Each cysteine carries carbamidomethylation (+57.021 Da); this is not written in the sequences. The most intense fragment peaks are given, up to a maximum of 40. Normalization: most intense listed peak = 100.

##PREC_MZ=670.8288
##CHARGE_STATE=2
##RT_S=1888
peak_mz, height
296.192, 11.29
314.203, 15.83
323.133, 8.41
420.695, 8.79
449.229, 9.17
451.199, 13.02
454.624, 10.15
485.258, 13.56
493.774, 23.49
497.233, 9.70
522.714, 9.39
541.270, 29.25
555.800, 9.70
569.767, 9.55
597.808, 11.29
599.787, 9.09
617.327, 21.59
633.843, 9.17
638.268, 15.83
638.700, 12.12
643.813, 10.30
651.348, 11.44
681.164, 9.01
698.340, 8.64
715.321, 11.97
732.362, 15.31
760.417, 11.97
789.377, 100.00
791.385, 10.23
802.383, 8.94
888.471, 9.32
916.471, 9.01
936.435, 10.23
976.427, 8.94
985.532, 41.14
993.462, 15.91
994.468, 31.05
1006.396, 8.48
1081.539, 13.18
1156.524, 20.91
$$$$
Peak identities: y5 at 617.327, y6 at 732.362, y7 at 789.377, y8 at 936.435, y9 at 993.462, y9^2 at 497.233, y10 at 1156.524, y6-NH3 at 715.321, y9-NH3 at 976.427, y10-H2O^2 at 569.767
Shortlist:
1) AIYGFGDQSNLR	0.99
Calculated mass: 1339.6521 Da
Matched intensity: 36%
Specificity: one end was not made by the enzyme
Order not shown by the fragments: A1-I2, Q8-R12

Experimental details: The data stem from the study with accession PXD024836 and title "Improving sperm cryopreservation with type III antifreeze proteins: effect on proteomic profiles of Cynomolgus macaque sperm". Experimental condition: organism: Macaca fascicularis; material: sperm. The protein sample was treated with trypsin for digestion. Spectra from timsTOF Pro.